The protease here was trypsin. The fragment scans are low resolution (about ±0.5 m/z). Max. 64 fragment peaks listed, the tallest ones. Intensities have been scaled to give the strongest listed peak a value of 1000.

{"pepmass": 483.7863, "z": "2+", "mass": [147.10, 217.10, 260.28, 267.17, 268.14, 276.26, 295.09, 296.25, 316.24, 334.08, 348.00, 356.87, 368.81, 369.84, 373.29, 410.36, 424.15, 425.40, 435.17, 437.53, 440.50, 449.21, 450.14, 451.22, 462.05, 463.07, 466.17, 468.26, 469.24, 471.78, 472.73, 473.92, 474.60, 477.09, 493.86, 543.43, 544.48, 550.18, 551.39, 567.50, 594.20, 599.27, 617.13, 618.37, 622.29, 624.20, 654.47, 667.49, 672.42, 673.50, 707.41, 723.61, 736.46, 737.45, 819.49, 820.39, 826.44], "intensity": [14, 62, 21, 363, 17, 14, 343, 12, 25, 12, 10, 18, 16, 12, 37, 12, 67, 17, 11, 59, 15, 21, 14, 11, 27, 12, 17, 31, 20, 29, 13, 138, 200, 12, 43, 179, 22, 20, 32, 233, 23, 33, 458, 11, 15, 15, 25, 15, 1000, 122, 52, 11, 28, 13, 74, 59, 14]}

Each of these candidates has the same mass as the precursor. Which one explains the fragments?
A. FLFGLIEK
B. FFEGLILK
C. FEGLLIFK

B
The b and y ion matches total 5 for A, 12 for B and 7 for C.

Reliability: 99%
Fragment annotation: 260.28 = y2; 267.17 = a2; 295.09 = b2; 373.29 = y3; 424.15 = b3; 474.60 = prec-H2O 2+; 543.43 = y5; 544.48 = y5 isotope; 594.20 = b5; 654.47 = y6-H2O; 672.42 = y6; 673.50 = y6 isotope; 707.41 = b6; 819.49 = y7